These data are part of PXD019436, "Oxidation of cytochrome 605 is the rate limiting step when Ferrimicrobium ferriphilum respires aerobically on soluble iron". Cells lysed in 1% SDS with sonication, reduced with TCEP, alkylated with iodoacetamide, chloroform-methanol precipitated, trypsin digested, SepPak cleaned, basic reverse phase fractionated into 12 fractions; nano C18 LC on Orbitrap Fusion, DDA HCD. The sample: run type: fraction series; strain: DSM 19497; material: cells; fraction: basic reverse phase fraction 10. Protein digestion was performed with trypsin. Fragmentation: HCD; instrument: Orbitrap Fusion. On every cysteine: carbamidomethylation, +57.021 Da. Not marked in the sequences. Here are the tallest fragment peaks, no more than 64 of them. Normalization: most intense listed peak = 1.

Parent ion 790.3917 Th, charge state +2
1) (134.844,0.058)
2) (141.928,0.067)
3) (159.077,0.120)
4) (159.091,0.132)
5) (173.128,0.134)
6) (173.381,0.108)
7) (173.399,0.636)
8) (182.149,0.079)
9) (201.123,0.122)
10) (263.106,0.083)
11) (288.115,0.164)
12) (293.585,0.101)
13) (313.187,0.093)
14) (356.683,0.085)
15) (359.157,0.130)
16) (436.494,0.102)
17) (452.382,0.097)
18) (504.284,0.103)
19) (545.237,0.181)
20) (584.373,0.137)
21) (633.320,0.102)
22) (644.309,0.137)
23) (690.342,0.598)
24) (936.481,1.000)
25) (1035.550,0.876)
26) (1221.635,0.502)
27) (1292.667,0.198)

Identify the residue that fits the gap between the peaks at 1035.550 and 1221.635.
The distance between the peaks is 186.085, which fits the residue mass of tryptophan (W), 186.079.

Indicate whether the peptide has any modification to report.
Yes (deamidation on Q3).

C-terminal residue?
Arginine (R)

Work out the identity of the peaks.
504.284 is y4, 633.320 is y5 +E, 690.342 is y6 +G, 936.481 is y8 +FV, 1035.550 is y9 +V, 1221.635 is y10 +W, 1292.667 is y11 +A, 159.077 is b2 +SA, 359.157 is b4 +Q[+0.9840]A, 545.237 is b5 +W, 644.309 is b6 +V, 173.128 is int LS-CO, 201.123 is int LS, 159.091 is imm. W

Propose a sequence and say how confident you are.
SAQ[+0.9840]AWVFVGELSER
Chance of being right: 98%
Not ruled out: none in contention